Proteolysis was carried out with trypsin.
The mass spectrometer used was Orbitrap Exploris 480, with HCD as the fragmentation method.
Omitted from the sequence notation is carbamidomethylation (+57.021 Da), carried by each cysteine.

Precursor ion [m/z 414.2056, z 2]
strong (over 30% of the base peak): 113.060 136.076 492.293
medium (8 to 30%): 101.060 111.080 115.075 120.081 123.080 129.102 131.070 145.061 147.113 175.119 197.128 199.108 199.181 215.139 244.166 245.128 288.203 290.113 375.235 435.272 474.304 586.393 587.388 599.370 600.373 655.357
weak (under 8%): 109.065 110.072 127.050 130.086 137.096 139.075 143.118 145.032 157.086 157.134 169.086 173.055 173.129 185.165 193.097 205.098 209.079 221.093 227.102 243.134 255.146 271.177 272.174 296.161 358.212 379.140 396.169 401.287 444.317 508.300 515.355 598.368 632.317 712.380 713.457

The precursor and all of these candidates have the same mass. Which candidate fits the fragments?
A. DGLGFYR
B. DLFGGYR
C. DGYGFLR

The answer is C. b and y ions that find a matching peak: 4 for A, 2 for B and 7 for C.

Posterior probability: 99%
Peak assignments: 120.08 = immonium F | 136.08 = immonium Y | 145.06 = a2 | 173.06 = b2 | 175.12 = y1 | 271.18 = y2-17 | 288.20 = y2 | 435.27 = y3 | 492.29 = y4 | 655.36 = y5 | 712.38 = y6